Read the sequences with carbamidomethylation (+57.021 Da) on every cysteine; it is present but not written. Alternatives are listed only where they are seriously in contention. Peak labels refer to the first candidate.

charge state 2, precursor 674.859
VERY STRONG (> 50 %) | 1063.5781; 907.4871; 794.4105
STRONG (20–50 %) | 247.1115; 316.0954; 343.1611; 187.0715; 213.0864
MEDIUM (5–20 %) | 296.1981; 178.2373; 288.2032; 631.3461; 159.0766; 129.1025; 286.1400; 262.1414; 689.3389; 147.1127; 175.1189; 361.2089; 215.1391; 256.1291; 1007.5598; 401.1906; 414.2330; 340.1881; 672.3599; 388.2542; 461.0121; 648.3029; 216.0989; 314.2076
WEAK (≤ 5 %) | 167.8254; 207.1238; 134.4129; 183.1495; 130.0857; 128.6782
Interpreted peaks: 147.1127 y1, 388.2542 y3, 631.3461 y5, 794.4105 y6, 907.4871 y7, 1063.5781 y9, 187.0715 b2, 286.1400 b3, 343.1611 b4, 129.1025 y1-H2O, 130.0857 y1-NH3, 159.0766 a2
Possible peptides:
1. DAVGVLYNEQLK (prob. 99%)
Elemental formula: C60H97N15O20
Calculated mass: 1347.7034 Da
Matched intensity: 57%
Backbone bonds with an ion: 8 of 11
Protein match: Uncharacterized protein LOC113502604 (LOC113502604, A0A7E5WH53)
Residues: 693-704
Residues whose order the peaks leave open: D1-A2, N8-E9, Q10-L11

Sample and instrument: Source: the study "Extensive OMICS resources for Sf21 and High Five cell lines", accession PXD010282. The study covers Spodoptera frugiperda and Trichoplusia ni. The sample: strain: High Five; material: cells; extract: tryptic peptides, high pH reversed-phase prefractionated; method: MaxQuant Andromeda peak list, HCD FTMS. The digesting enzyme was trypsin. Where isotope peaks gave a fragment's charge, it was converted to its singly charged m/z.